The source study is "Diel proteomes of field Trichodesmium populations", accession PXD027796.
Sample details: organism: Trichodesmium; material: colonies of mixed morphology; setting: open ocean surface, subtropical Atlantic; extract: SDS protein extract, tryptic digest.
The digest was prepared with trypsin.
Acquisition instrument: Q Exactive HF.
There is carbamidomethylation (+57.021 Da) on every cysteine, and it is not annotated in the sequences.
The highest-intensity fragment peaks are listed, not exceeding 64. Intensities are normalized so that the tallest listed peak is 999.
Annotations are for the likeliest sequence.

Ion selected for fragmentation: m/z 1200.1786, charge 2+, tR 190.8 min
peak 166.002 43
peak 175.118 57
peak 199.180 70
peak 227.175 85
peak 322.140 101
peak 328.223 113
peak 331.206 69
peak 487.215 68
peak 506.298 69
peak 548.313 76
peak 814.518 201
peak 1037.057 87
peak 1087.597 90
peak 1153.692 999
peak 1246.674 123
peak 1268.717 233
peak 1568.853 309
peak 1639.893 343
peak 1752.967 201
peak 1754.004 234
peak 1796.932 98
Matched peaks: 175.118 (y1); 331.206 (y3); 814.518 (y8); 1153.692 (y11); 1268.717 (y12); 1568.853 (y15); 1639.893 (y16); 1752.967 (y17); 227.175 (b2); 328.223 (b3); 548.313 (b5); 1246.674 (b12); 199.180 (a2); 322.140 (int(TYG))
Candidate: LITYGVLAGDKDPIESIGLIGVR
Assignment confidence: confident
Theoretical neutral mass: 2398.3472 Da
Bonds covered: 11 of 22
Neutral mass: 2398.343 Da